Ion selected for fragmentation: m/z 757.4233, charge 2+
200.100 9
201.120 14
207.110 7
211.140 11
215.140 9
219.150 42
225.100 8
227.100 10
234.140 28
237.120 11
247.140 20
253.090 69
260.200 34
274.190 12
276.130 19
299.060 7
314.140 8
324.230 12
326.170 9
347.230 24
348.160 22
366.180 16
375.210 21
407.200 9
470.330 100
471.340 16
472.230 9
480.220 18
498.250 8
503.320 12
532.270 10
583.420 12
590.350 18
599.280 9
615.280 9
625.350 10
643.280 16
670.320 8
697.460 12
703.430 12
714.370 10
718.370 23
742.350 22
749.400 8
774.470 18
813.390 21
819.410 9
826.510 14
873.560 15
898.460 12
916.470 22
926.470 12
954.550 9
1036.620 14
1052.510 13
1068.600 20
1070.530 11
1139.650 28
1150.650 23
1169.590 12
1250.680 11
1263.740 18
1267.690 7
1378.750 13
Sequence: VFQANQENLPILK
Estimated probability: 99%
PTMs: none
Formula: C69H112N18O20
Precursor error: +1.3 ppm
Share of listed intensity explained: 33%
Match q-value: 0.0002
Peptide ends: one end was not made by the enzyme
Annotation:
- 260.200: y2
- 470.330: y4
- 583.420: y5
- 697.460: y6
- 826.510: y7
- 954.550: y8
- 1068.600: y9
- 1139.650: y10
- 1267.690: y11
- 247.140: b2
- 375.210: b3
- 1250.680: y11-NH3
- 625.350: y11-H2O++
- 670.320: b6-H2O
- 219.150: a2
- 324.230: internal-LPI

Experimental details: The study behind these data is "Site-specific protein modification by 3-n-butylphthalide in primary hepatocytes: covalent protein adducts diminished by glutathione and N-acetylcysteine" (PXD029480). The origin of the sample is Rattus norvegicus. Peptides were produced with trypsin as the protease. What were the spectra measured on? Q Exactive HF-X.